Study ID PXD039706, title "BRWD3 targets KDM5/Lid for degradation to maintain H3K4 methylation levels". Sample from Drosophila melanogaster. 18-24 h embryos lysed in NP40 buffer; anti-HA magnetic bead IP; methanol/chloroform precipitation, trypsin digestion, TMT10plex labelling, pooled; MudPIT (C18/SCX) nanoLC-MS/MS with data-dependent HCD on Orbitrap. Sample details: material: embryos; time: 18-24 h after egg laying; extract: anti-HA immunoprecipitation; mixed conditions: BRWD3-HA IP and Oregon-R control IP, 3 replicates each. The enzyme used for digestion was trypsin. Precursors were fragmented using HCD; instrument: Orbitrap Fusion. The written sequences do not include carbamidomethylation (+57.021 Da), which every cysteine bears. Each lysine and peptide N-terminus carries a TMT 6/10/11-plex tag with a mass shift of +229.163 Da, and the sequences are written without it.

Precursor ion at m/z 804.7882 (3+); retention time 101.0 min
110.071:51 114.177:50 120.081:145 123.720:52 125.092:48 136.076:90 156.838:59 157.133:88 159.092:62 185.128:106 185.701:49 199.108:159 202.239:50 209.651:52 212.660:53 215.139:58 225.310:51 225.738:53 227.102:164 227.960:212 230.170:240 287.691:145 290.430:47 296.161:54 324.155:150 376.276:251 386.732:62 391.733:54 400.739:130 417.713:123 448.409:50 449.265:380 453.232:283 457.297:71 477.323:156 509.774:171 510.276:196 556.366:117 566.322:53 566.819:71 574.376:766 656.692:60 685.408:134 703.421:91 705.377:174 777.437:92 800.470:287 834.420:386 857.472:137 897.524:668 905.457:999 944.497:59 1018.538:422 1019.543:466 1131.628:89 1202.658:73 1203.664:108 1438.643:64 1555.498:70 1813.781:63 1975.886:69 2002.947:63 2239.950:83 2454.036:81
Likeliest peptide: NVFDEAILAALEPPEPTK (prob. 0.99)
Modifications: only the fixed ones
Elemental formula: C105[13C]8H180N22[15N]2O33
Backbone bonds with an ion: 12 of 17
Matched peaks:
120.08,F immonium
157.13,AI-CO internal
185.13,AI internal
199.11,PT internal
227.10,EP internal
230.17,tag ion
287.69,y3^2
324.16,EPP internal
376.28,y1
391.73,y5-H2O^2
400.74,y5^2
449.27,y6^2
477.32,y2
556.37,y3-H2O
574.38,y3
685.41,y4-H2O
703.42,y4
705.38,b4
800.47,y5
834.42,b5
897.52,y6
905.46,b6
1018.54,b7
1019.54,b7 isotope
1131.63,b8
1202.66,b9
1203.66,b9 isotope